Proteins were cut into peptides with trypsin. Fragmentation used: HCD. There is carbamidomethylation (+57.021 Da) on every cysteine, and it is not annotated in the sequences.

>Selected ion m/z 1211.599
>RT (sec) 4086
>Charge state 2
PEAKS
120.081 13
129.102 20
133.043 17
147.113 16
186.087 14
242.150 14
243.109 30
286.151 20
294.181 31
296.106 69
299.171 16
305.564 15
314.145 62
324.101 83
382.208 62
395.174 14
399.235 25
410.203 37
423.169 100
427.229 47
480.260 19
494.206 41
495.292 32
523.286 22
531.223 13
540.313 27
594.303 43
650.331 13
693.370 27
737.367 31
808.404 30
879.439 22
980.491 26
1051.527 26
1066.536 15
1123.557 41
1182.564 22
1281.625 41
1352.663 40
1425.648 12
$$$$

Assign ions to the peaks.
147.113 y1
294.181 y2
480.260 y3
594.303 y4
693.370 y5
1066.536 y8
1123.557 y9
1281.625 y11
1352.663 y12
243.109 b3
314.145 b4
427.229 b5
540.313 b6
129.102 y1-H2O
410.203 b5-NH3
523.286 b6-NH3
286.151 a4
399.235 a5
186.087 int(AN)
242.150 int(LQ)
299.171 int(NAL)
531.223 int(LQCE)
120.081 F immonium
133.043 C(cam) immonium

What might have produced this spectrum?
GANALLQCEIAGTGPFEVNWFK 99%

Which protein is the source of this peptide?
Titin (Ttn, A2ASS6), residues 4733 to 4754.